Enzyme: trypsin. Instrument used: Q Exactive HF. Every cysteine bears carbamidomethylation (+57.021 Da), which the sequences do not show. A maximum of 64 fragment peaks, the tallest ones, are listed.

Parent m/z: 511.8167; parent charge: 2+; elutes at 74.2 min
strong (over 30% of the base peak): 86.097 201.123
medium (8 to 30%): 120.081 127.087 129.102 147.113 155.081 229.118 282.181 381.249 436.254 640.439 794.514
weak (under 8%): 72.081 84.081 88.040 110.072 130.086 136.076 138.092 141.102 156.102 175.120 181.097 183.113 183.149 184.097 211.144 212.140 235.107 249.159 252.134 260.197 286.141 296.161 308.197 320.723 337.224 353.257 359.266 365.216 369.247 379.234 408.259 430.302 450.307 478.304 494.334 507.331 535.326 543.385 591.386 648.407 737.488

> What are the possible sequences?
{"DLGPPLAVLK": 0.99}

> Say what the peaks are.
72.08  imm V
84.08  imm K-NH3
86.10  imm L/I
88.04  a(1)
127.09  int(GP-CO)
129.10  y(1)-H2O
130.09  y(1)-NH3
147.11  y(1)
155.08  int(GP)
183.15  int(PL-CO)
201.12  a(2)
211.14  int(PL)
229.12  b(2)
252.13  int(GPP)
260.20  y(2)
282.18  int(PLA)
286.14  b(3)
308.20  int(PPL)
320.72  y(6)(2+)
359.27  y(3)
365.22  int(LGPP)
369.25  y(7)(2+)
379.23  int(PPLA)
381.25  int(PLAV)
430.30  y(4)
478.30  int(PPLAV)
494.33  int(PLAVL)
543.39  y(5)
591.39  int(PPLAVL)
640.44  y(6)
737.49  y(7)
794.51  y(8)

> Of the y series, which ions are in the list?
y1, y2, y3, y4, y5, y6, y7 and y8.

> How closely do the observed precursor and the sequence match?
The theoretical value, m/z 511.8159, yields a relative error of +1.6 ppm.

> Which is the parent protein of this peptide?
Multicopper oxidase with three cupredoxin domains (Includes cell division protein FtsP and spore coat protein CotA) (SAMN04488557_0435, A0A1I7MVC9, Hyphomicrobium facile), residues 398 to 407 (other genes whose proteins hold it: 1).

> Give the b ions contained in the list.
b2 and b3.